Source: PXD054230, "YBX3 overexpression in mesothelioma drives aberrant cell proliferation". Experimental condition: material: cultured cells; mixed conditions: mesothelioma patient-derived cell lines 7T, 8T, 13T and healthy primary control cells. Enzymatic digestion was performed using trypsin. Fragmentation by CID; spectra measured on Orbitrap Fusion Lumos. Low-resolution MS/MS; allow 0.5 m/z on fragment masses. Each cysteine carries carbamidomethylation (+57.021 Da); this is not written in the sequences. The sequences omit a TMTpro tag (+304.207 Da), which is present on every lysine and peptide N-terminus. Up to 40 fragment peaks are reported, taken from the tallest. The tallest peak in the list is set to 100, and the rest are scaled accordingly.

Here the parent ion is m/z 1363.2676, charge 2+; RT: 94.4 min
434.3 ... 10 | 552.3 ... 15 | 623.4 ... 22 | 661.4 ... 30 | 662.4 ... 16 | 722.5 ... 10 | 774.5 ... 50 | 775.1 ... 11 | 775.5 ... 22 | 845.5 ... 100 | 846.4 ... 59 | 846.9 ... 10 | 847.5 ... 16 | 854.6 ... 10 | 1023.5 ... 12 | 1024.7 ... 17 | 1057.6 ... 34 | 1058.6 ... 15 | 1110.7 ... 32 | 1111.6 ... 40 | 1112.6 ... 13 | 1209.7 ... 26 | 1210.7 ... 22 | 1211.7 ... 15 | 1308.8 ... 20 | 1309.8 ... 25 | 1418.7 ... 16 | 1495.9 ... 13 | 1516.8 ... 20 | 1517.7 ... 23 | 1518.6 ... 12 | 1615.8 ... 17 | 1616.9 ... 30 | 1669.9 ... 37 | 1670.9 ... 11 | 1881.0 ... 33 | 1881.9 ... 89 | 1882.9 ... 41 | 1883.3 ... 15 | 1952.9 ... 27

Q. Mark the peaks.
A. b1 = 434.3, y2 = 552.3, y3 = 623.4, b3 = 661.4, b3 M+1 = 662.4, y4 = 722.5, b4 = 774.5, b5 = 845.5, b5 M+1 = 846.4, y7 = 1023.5, b7 = 1057.6, b7 M+1 = 1058.6, y8 = 1110.7, y9 = 1209.7, y9 M+1 = 1210.7, y10 = 1308.8, b12 = 1516.8, b12 M+1 = 1517.7, b13 = 1615.8, y16 = 1881.0

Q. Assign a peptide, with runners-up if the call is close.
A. EINLAPDSSSVVVSGLMVATK [firm]

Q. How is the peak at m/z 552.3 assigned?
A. m/z 552.3 corresponds to y2, i.e. the last 2 residues (TK), charge 1+.

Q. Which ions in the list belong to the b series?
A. b1, b3, b4, b5, b7, b12 and b13.

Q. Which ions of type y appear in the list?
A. y2, y3, y4, y7, y8, y9, y10 and y16.

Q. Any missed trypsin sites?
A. It has none.